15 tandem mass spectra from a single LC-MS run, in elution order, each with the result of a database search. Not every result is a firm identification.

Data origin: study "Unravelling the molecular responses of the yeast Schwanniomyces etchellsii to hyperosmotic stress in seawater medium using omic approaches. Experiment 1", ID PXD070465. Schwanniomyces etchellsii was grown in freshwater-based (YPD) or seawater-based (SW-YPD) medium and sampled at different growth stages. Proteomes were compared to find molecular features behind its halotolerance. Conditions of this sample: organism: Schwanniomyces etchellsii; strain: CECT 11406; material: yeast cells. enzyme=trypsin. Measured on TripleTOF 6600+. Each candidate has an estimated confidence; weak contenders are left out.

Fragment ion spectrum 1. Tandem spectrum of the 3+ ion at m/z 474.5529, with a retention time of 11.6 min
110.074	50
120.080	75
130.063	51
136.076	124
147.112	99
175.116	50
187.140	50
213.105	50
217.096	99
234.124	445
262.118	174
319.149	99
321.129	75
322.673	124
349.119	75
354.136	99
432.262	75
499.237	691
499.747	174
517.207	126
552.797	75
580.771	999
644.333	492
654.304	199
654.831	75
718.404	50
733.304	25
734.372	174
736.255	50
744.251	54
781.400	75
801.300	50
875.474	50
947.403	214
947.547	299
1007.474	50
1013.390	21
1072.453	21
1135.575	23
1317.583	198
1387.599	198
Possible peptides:
* NFYSEHPDVSAR | 99%
Modified residues: none
Elemental formula: C62H88N18O21
Bonds covered: 7 of 11
Observed mass: 1420.637 Da
Labelled peaks:
| m/z | ion |
|---|---|
| 110.07 | immonium H |
| 120.08 | immonium F |
| 136.08 | immonium Y |
| 175.12 | y1 |
| 234.12 | a2 |
| 262.12 | b2 |
| 322.67 | y6++ |
| 432.26 | y4 |
| 499.24 | y9++ |
| 517.21 | int(YSEH) |
| 580.77 | y10++ |
| 644.33 | y6 |
| 654.30 | y11++ |
| 781.40 | y7 |
| 1072.45 | b9-NH3 |

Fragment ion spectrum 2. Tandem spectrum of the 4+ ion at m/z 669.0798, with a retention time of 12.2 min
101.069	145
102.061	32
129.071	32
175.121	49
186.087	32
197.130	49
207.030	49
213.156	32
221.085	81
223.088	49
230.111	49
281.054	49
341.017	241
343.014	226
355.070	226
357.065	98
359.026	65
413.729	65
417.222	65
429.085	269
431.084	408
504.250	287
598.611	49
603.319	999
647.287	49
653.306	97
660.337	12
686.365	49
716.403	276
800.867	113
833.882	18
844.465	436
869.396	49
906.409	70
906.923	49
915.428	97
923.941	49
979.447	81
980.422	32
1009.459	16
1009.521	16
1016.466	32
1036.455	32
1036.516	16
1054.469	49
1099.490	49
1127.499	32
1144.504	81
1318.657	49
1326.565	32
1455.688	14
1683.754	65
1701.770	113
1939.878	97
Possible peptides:
* EIEKEEEEQKAEQTQQIVSNQR | 90%
Modified residues: none
Elemental formula: C109H181N33O45
Bonds covered: 9 of 21
Observed mass: 2672.290 Da
Labelled peaks:
| m/z | ion |
|---|---|
| 175.12 | y1 |
| 413.73 | y7-H2O++ |
| 417.22 | y3 |
| 504.25 | y4 |
| 603.32 | y5 |
| 653.31 | b16+++ |
| 716.40 | y6 |
| 800.87 | b13++ |
| 844.47 | y7 |
| 869.40 | b7-H2O |
| 906.41 | b15-H2O++ |
| 906.92 | b15-NH3++ |
| 915.43 | b15++ |
| 979.45 | b16++ |
| 1144.50 | b9 |
| 1683.75 | b14-H2O |
| 1701.77 | b14 |
| 1939.88 | b16-H2O |

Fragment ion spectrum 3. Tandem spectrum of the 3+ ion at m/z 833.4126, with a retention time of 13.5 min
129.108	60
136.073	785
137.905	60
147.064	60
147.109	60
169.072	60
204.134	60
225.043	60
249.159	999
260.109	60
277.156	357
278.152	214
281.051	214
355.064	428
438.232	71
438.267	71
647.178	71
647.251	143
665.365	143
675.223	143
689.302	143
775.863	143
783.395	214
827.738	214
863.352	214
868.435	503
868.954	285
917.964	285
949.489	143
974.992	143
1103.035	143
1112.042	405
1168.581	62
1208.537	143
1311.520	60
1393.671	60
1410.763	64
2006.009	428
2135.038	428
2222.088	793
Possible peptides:
* YLSEGNVAVC[Carbamidomethyl]DGNRGQLVQGHPK | 90%
Modified residues: carbamidomethylation on C10
Elemental formula: C105H168N34O35S
Bonds covered: 9 of 22
Observed mass: 2497.216 Da
Labelled peaks:
| m/z | ion |
|---|---|
| 136.07 | immonium Y |
| 249.16 | a2 |
| 260.11 | int(VC[Carbamidomethyl]) |
| 277.16 | b2 |
| 665.37 | y6 |
| 783.40 | y14++ |
| 827.74 | precursor-NH3+++ |
| 868.44 | y16++ |
| 917.96 | y17++ |
| 974.99 | y18++ |
| 1103.04 | y21-NH3++ |
| 1208.54 | b11 |
| 2006.01 | y19 |
| 2135.04 | y20 |
| 2222.09 | y21 |

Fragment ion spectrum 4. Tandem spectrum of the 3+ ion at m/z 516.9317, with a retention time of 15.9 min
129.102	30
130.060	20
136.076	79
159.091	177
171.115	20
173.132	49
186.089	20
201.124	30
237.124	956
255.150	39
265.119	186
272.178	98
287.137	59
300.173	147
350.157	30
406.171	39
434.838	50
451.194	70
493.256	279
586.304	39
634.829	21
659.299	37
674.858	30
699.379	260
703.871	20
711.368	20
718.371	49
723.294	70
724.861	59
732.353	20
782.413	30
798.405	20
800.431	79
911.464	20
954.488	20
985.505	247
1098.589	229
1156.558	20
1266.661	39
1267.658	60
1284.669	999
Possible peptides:
* TYWLGQTPDRPSK | 90%
Modified residues: none
Elemental formula: C70H105N19O21
Bonds covered: 5 of 12
Observed mass: 1547.773 Da
Labelled peaks:
| m/z | ion |
|---|---|
| 129.10 | y1-H2O |
| 136.08 | immonium Y |
| 159.09 | immonium W |
| 186.09 | int(GQ) |
| 237.12 | a2 |
| 265.12 | b2 |
| 272.18 | int(WL-CO) |
| 287.14 | int(GQT) |
| 300.17 | int(WL) |
| 451.19 | b3 |
| 493.26 | y9++ |
| 699.38 | y6 |
| 782.41 | y7-H2O |
| 800.43 | y7 |
| 911.46 | y8-NH3 |
| 985.51 | y9 |
| 1098.59 | y10 |
| 1266.66 | y11-H2O |
| 1267.66 | y11-H2O M+1 |
| 1284.67 | y11 |

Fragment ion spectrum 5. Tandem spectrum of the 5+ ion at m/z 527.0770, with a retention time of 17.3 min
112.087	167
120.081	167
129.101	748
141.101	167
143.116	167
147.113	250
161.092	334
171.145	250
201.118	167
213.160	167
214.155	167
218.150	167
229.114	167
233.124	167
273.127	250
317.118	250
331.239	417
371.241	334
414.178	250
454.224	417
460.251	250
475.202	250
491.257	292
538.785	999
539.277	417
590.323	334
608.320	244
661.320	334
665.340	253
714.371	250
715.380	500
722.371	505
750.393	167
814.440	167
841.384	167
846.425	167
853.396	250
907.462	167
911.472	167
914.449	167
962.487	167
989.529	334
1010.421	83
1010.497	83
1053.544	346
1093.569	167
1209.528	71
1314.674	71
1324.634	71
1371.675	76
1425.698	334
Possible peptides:
* FKSDSWRPPINNLSASQKEDLAK | 90%
Modified residues: none
Elemental formula: C116H183N33O37
Bonds covered: 8 of 22
Observed mass: 2630.349 Da
Labelled peaks:
| m/z | ion |
|---|---|
| 112.09 | immonium R-NH3 |
| 120.08 | immonium F |
| 129.10 | y1-H2O |
| 147.11 | y1 |
| 218.15 | y2 |
| 331.24 | y3 |
| 454.22 | b7++ |
| 538.79 | y10++ |
| 814.44 | y15++ |
| 989.53 | y9 |
| 1093.57 | b19++ |
| 1425.70 | b12-NH3 |

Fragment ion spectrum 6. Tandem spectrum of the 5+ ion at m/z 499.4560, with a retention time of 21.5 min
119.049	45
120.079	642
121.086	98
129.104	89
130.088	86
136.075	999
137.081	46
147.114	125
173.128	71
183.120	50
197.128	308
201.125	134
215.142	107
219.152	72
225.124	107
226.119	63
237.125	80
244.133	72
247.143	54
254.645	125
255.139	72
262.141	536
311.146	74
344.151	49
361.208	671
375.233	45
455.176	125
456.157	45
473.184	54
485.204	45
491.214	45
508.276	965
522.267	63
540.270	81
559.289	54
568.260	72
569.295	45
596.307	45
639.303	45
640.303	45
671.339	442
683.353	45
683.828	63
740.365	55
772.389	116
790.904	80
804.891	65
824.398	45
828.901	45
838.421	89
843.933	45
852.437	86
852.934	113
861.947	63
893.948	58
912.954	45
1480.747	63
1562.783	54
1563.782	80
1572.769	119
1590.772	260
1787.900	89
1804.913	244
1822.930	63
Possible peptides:
* ELDDIAEKHKDQVSITYFVDK | 90%
Modified residues: none
Elemental formula: C111H173N27O38
Bonds covered: 8 of 20
Observed mass: 2492.244 Da
Labelled peaks:
| m/z | ion |
|---|---|
| 120.08 | immonium F |
| 129.10 | y1-H2O |
| 130.09 | y1-NH3 |
| 136.08 | immonium Y |
| 147.11 | y1 |
| 173.13 | int(SI-CO) |
| 201.13 | int(SI) |
| 215.14 | a2 |
| 225.12 | b2-H2O |
| 244.13 | y2-H2O |
| 247.14 | int(FV) |
| 254.65 | y4++ |
| 262.14 | y2 |
| 361.21 | y3 |
| 455.18 | b4-H2O |
| 473.18 | b4 |
| 508.28 | y4 |
| 568.26 | b5-H2O |
| 639.30 | b6-H2O |
| 671.34 | y5 |
| 772.39 | y6 |
| 804.89 | b14++ |
| 852.44 | b15-H2O++ |
| 852.93 | b15-NH3++ |
| 1562.78 | y13-NH3 |
| 1563.78 | y13-NH3 M+1 |
| 1590.77 | b14-H2O |
| 1804.91 | b16-H2O |
| 1822.93 | b16 |

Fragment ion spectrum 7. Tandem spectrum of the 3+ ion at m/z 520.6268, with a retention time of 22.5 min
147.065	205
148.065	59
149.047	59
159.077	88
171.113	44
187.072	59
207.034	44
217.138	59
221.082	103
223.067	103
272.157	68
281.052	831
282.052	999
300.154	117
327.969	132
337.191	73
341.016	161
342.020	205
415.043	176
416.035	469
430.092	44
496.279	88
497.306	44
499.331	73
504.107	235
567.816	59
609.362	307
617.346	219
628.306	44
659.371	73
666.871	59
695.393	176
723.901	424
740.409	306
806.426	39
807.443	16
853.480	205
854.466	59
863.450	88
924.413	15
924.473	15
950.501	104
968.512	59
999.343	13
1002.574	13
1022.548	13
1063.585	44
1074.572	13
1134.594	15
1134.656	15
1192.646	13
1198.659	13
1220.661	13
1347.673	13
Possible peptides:
* IGGVVALSGFC[Carbamidomethyl]PVRK | 99%
Modified residues: carbamidomethylation on C11
Elemental formula: C70H118N20O18S
Bonds covered: 11 of 14
Observed mass: 1558.859 Da
Labelled peaks:
| m/z | ion |
|---|---|
| 171.11 | b2 |
| 497.31 | b6 |
| 499.33 | y4 |
| 567.82 | y10++ |
| 617.35 | y11++ |
| 659.37 | y5 |
| 666.87 | y12++ |
| 695.39 | y13++ |
| 723.90 | y14++ |
| 806.43 | y6 |
| 863.45 | y7 |
| 950.50 | y8 |
| 1063.59 | y9 |
| 1134.59 | y10 |

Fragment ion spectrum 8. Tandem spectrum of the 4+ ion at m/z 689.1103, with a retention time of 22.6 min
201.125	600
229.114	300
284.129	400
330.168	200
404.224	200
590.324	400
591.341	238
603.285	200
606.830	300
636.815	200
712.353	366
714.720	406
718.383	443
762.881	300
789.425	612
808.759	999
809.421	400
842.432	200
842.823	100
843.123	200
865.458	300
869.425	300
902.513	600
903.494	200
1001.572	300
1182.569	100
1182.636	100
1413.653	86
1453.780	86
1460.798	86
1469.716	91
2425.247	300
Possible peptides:
* EVTPGEPSKVIEDEEIVIAQGNGSKK | 90%
Modified residues: none
Elemental formula: C118H197N31O44
Bonds covered: 8 of 25
Observed mass: 2752.412 Da
Labelled peaks:
| m/z | ion |
|---|---|
| 201.13 | a2 |
| 229.11 | b2 |
| 330.17 | b3 |
| 590.32 | y6 |
| 718.38 | y7 |
| 789.43 | y8 |
| 808.76 | y23+++ |
| 842.43 | y24+++ |
| 865.46 | y16++ |
| 902.51 | y9 |
| 1001.57 | y10 |

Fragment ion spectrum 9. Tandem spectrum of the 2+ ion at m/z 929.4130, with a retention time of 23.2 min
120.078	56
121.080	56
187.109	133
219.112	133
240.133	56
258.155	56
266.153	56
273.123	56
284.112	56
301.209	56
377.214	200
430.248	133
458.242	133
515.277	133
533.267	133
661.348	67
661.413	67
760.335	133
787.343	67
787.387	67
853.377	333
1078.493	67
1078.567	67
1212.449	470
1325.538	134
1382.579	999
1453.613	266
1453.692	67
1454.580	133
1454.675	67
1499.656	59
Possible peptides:
* SVAFAGLDDEYDEEAAR | 90%
Modified residues: none
Elemental formula: C79H116N20O32
Bonds covered: 6 of 16
Observed mass: 1856.811 Da
Labelled peaks:
| m/z | ion |
|---|---|
| 120.08 | immonium F |
| 187.11 | b2 |
| 219.11 | int(AF) |
| 240.13 | b3-H2O |
| 458.24 | b5-H2O |
| 533.27 | b6 |
| 853.38 | y7 |
| 1212.45 | y10 |
| 1325.54 | y11 |
| 1382.58 | y12 |
| 1453.61 | y13 |

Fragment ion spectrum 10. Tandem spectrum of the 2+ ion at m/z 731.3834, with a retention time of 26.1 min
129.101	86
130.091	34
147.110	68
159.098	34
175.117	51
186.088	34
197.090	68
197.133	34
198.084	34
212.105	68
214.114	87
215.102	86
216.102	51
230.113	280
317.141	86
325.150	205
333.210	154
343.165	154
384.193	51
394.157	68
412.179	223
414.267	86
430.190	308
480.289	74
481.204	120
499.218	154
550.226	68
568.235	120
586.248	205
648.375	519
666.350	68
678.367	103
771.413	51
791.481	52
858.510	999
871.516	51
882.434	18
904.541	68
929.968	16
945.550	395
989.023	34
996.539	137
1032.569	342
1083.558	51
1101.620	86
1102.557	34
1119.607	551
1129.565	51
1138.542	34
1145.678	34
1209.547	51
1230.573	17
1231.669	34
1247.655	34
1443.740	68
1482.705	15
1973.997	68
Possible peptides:
* [Acetyl]-ATQSSSPLPAFSVK | 99%
Modified residues: acetylation on the N-terminus
Elemental formula: C65H104N16O22
Bonds covered: 9 of 13
Observed mass: 1460.752 Da
Labelled peaks:
| m/z | ion |
|---|---|
| 147.11 | y1 |
| 197.09 | b2-H2O |
| 212.11 | int(TQ-H2O) |
| 215.10 | b2 |
| 230.11 | int(TQ) |
| 325.15 | b3-H2O |
| 333.21 | y3 |
| 343.17 | b3 |
| 412.18 | b4-H2O |
| 430.19 | b4 |
| 480.29 | y4 |
| 499.22 | b5-H2O |
| 586.25 | b6-H2O |
| 648.38 | y6 |
| 666.35 | y13-NH3++ |
| 858.51 | y8 |
| 945.55 | y9 |
| 1032.57 | y10 |
| 1102.56 | y11-NH3 |
| 1119.61 | y11 |
| 1129.57 | b11 |
| 1247.66 | y12 |

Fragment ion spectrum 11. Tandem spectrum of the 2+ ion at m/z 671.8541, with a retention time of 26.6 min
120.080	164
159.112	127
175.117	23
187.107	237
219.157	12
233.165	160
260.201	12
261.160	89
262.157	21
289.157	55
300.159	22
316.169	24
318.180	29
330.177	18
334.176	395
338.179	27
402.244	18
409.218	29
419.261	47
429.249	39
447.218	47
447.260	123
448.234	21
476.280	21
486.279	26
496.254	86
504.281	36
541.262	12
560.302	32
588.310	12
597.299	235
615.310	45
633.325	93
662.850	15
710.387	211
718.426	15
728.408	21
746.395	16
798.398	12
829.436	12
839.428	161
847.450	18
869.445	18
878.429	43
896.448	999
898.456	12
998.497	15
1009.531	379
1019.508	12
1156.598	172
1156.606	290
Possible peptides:
* SVFLGEITSAYR | 99%
Modified residues: none
Elemental formula: C61H95N15O19
Bonds covered: 10 of 11
Observed mass: 1341.694 Da
Labelled peaks:
| m/z | ion |
|---|---|
| 120.08 | immonium F |
| 159.11 | a2 |
| 175.12 | y1 |
| 187.11 | b2 |
| 233.17 | int(FL-CO) |
| 261.16 | int(FL) |
| 316.17 | b3-H2O |
| 318.18 | int(FLG) |
| 334.18 | b3 |
| 338.18 | y2 |
| 409.22 | y3 |
| 429.25 | b4-H2O |
| 447.26 | b4 |
| 496.25 | y4 |
| 504.28 | b5 |
| 597.30 | y5 |
| 615.31 | b6-H2O |
| 633.33 | b6 |
| 662.85 | precursor-H2O++ |
| 710.39 | y6 |
| 829.44 | b8-H2O |
| 839.43 | y7 |
| 847.45 | b8 |
| 878.43 | y8-H2O |
| 896.45 | y8 |
| 1009.53 | y9 |
| 1156.60 | y10 |

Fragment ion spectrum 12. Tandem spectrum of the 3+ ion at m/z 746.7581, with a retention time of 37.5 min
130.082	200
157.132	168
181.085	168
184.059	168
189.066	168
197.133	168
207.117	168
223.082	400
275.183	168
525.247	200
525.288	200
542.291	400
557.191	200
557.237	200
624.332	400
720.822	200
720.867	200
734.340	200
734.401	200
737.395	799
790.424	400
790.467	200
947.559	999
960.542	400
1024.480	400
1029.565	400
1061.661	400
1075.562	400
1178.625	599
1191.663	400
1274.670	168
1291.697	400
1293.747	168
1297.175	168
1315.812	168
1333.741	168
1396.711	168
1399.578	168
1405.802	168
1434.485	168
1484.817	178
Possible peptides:
* LPPLSTQPIIMSGLGTGLAPFK | 60%
Observed mass: 2237.252 Da
Labelled peaks:
| m/z | ion |
|---|---|
| 624.33 | int(PPLSTQ) |
| 790.42 | y8 |
| 947.56 | b9 |
| 960.54 | y10 |
| 1029.57 | y11-H2O |
| 1178.63 | y12 |
| 1191.66 | b11 |
| 1274.67 | y13-NH3 |
| 1291.70 | y13 |
| 1484.82 | y15-NH3 |

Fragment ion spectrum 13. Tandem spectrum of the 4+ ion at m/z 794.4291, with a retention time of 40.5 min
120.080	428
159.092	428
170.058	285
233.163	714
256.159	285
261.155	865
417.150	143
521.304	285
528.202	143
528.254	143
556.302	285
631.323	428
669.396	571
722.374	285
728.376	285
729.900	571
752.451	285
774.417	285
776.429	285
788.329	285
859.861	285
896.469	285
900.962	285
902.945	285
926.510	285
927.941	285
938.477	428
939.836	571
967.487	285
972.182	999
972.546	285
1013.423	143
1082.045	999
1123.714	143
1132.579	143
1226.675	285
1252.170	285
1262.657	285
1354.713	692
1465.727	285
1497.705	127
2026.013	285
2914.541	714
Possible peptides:
* LFPSVELLLHENEISVEDALEKIPASGPK | 90%
Modified residues: none
Elemental formula: C144H232N34O46
Bonds covered: 7 of 28
Observed mass: 3173.687 Da
Labelled peaks:
| m/z | ion |
|---|---|
| 120.08 | immonium F |
| 233.16 | a2 |
| 261.16 | b2 |
| 556.30 | y6 |
| 669.40 | y7 |
| 939.84 | y26+++ |
| 972.18 | y27+++ |
| 1082.05 | y20++ |
| 1354.71 | y13 |
| 2026.01 | y19 |
| 2914.54 | y27 |

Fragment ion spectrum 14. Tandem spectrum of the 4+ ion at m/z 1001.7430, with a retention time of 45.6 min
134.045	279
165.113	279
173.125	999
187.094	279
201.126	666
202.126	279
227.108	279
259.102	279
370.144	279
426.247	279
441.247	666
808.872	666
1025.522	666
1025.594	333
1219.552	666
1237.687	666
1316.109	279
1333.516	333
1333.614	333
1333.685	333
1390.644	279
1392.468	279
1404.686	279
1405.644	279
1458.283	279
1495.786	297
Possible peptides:
* TVPELTSVIGDLLVEEFC[Carbamidomethyl]NGITPDATAGSQEDVENRK | 60%
Observed mass: 4002.943 Da
Labelled peaks:
| m/z | ion |
|---|---|
| 173.13 | a2 |
| 201.13 | b2 |
| 808.87 | y15++ |
| 1219.55 | y22++ |
| 1333.61 | y12 |
| 1404.69 | y13 |

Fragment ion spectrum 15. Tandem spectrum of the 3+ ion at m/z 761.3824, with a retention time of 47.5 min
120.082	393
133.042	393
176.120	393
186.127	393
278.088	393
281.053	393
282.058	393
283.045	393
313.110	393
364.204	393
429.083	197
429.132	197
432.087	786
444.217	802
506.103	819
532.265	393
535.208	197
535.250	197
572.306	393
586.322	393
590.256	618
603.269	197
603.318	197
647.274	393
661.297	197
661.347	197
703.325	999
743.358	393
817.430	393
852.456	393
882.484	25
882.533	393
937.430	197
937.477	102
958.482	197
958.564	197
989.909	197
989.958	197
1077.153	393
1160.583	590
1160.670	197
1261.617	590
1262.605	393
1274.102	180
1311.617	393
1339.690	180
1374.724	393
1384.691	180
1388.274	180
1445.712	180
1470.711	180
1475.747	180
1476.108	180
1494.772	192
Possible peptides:
* [Acetyl]-SSNISLYTITAC[Carbamidomethyl]LLLDNEGR | 90%
Modified residues: acetylation on the N-terminus and carbamidomethylation on C12
Elemental formula: C97H160N26O35S
Bonds covered: 7 of 19
Observed mass: 2281.125 Da
Labelled peaks:
| m/z | ion |
|---|---|
| 313.11 | b3-H2O |
| 444.22 | b4 |
| 590.26 | y5 |
| 703.33 | y6 |
| 1160.58 | y10 |
| 1261.62 | y11 |
| 1374.72 | y12 |
| 1475.75 | y13 |